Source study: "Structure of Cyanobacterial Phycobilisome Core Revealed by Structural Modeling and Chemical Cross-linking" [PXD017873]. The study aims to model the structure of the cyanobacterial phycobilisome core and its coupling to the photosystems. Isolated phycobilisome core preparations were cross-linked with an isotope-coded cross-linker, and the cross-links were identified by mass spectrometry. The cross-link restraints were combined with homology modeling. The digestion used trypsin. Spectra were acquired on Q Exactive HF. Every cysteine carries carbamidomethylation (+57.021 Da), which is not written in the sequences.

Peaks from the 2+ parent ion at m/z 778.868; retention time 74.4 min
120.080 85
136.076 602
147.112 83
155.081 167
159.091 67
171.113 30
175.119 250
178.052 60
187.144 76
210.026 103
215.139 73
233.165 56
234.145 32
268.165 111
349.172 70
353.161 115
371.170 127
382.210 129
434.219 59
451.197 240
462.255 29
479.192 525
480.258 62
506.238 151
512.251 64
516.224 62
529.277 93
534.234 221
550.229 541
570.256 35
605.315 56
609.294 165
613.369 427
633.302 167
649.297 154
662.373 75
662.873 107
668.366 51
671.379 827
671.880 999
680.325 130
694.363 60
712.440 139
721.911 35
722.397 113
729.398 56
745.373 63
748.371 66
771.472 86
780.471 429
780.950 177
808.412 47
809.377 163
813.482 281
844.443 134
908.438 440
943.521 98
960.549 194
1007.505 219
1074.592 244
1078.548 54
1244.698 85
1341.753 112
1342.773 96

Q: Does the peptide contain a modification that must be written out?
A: Modified: yes (cyclisation to pyroglutamate on the N-terminus and oxidation on M10).

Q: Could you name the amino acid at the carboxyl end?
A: Lysine, symbol K.

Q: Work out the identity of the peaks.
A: 120.08 immonium F | 136.08 immonium Y | 147.11 y1 | 234.15 y2 | 349.17 y3 | 451.20 a4 | 462.26 y4 | 479.19 b4 | 550.23 b5 | 609.29 y5 | 649.30 b6 | 680.33 y6 | 745.37 y7-CH4SO | 748.37 b7 | 809.38 y7 | 844.44 y8-CH4SO | 908.44 y8 | 1007.51 y9 | 1078.55 y10

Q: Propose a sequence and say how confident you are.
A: (pyro)-QGFYAVVEAM(ox)IDSK (firm)
Another precursor seems to contribute: LTPGLNFTVPILDR, charge 2, m/z 778.44; its peaks: 175.12 y1 | 215.14 b2 | 613.37 y5 | 813.48 y7 | 943.52 b9 | 960.55 y8 | 1074.59 y9 | 1244.70 y11 | 1341.75 y12